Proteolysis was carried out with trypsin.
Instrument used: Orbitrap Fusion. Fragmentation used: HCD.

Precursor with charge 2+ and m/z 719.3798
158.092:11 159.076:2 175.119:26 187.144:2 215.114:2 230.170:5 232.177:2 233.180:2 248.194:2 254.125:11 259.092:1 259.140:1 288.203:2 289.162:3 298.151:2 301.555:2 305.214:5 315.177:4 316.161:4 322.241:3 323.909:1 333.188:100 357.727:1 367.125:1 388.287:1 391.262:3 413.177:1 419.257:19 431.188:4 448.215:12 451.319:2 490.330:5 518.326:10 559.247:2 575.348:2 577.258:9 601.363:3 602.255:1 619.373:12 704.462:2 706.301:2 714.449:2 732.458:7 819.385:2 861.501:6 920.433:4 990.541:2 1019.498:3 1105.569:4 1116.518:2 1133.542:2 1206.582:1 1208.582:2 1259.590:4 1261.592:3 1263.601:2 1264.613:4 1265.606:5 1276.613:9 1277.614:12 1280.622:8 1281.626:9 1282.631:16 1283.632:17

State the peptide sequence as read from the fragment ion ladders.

A neutral mass of 1436.745 Da follows from the precursor at m/z 719.3798 with charge 2+.

y ions: C-terminus first, starting mass water plus a proton (19.018):
y1 175.119: +156.101 = R
y3 333.188: +158.069 = a gap, perhaps A + S, or G + T
y4 448.215: +115.027 = D
y5 577.258: +129.043 = E
y6 706.301: +129.043 = E
y7 819.385: +113.084 = L/I
y8 920.433: +101.048 = T
y9 1019.498: +99.065 = V
Subtracting the last y ion from MH+: 418.25 = N with the terminal +304.21

b series read N-terminus first; origin at a proton (1.007):
b1 419.257: +418.250 = N with the terminal +304.21
b2 518.326: +99.069 = V
b3 619.373: +101.047 = T
b4 732.458: +113.085 = L/I
b5 861.501: +129.043 = E
b6 990.541: +129.040 = E
b7 1105.569: +115.028 = D
Delta (MH+ - H2O - last b): 314.17 = a gap, left open

Partial sequence: [TMTpro]-NVTLEED[158.069 Da]R. L = Leu or Ile.

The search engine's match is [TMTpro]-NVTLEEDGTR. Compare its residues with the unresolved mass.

158.069 = GT (calculated 158.069)
Total: 1436.743 Da calculated, 1436.745 Da from the precursor.

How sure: very strong, 99%
Fragment ions: 158.09 -> y1-NH3, 159.08 -> int GT, 175.12 -> y1, 259.09 -> int EE, 259.14 -> y2-NH3, 305.21 -> tag ion, 315.18 -> y3-H2O, 316.16 -> y3-NH3, 333.19 -> y3, 391.26 -> a1, 419.26 -> b1, 431.19 -> y4-NH3, 448.22 -> y4, 490.33 -> a2, 518.33 -> b2, 559.25 -> y5-H2O, 577.26 -> y5, 601.36 -> b3-H2O, 619.37 -> b3, 704.46 -> a4, 706.30 -> y6, 714.45 -> b4-H2O, 732.46 -> b4, 819.39 -> y7, 861.50 -> b5, 920.43 -> y8, 990.54 -> b6, 1019.50 -> y9, 1105.57 -> b7